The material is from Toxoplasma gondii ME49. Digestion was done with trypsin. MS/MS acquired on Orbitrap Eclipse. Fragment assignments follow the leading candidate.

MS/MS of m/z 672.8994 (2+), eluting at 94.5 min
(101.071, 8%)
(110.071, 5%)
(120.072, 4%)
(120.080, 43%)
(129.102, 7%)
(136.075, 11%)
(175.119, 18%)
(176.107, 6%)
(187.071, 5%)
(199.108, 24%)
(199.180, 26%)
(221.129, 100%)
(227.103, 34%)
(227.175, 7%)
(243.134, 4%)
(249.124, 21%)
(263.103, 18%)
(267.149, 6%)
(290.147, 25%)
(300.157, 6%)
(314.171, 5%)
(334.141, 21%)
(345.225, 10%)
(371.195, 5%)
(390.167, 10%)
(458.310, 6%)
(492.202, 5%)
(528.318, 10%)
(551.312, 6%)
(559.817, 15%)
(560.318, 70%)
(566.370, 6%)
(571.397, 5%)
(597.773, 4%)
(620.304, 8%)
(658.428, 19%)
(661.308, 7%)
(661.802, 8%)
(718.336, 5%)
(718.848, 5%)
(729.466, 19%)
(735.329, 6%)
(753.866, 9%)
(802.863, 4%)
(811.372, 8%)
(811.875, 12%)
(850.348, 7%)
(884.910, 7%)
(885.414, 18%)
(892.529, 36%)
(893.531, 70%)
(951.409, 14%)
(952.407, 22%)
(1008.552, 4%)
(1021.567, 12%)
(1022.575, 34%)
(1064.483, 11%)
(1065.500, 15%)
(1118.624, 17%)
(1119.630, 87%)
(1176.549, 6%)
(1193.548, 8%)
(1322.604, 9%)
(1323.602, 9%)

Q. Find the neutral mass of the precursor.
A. The neutral mass is 1343.784 Da, from (m/z − 1.00728) × 2.

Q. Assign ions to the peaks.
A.
immonium Y 136.075
y1 175.119
a2 199.180
b2 227.175
y3 345.225
y4 458.310
y10++ 559.817
y5 571.397
y6 658.428
y7 729.466
y8 892.529
y9 1021.567
y10 1118.624

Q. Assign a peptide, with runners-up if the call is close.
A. ILPEYASLLGLR
Reliability: 0.99